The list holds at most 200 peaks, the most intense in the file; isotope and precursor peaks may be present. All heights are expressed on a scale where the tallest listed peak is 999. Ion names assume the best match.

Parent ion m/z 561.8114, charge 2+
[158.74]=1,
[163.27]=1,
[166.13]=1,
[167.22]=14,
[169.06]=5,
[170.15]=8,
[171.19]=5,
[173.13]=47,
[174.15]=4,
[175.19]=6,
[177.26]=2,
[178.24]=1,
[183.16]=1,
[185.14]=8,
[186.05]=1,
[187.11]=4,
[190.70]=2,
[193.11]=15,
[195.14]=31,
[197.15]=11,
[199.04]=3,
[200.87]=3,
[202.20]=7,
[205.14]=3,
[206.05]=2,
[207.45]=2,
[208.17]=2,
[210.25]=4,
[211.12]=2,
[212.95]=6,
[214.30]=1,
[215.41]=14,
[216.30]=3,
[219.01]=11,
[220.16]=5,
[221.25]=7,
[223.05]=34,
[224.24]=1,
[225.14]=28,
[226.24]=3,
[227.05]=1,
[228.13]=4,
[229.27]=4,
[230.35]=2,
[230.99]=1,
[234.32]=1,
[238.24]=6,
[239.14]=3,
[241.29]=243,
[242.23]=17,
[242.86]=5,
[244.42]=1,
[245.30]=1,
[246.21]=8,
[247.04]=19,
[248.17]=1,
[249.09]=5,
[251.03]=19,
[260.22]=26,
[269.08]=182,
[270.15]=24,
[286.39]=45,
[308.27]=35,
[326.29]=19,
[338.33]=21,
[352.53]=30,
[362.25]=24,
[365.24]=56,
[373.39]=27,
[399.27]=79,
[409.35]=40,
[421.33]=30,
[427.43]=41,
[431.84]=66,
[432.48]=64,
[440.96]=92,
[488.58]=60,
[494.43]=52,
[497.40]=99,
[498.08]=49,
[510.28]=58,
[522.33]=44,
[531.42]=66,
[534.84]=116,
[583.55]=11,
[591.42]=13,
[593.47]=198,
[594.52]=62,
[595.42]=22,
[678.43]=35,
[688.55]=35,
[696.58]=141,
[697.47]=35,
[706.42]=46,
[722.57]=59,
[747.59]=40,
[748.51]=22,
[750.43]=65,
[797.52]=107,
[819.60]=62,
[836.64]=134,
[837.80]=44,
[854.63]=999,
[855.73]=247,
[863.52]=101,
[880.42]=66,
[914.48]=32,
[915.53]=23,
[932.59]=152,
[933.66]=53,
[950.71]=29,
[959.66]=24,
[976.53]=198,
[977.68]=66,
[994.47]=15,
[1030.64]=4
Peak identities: 260.22 [y2]; 373.39 [y3]; 510.28 [y4]; 696.58 [y6]; 797.52 [y7]; 854.63 [y8]; 269.08 [b2]; 427.43 [b4]; 750.43 [b7]; 863.52 [b8]; 976.53 [b9]; 678.43 [y6-18]; 836.64 [y8-18]; 950.71 [y9-17]; 308.27 [b3-18]; 409.35 [b4-18]; 241.29 [a2]; 697.47 [y6 isotope]; 837.80 [y8-18 isotope]; 855.73 [y8 isotope]; 977.68 [b9 isotope]
Proposed peptides:
1. (+26.02)-ELGTEGHLIK - low, 50%

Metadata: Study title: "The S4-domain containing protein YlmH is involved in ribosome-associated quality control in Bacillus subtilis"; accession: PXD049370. Species of origin: Bacillus subtilis subsp. subtilis str. 168. The sample: strain: 168; material: cells; medium: LB; extract: anti-FLAG affinity pull-down, in-gel tryptic digest. Protease used: trypsin. Data were collected on Q Exactive Plus. Low-resolution MS/MS; allow 0.5 m/z on fragment masses.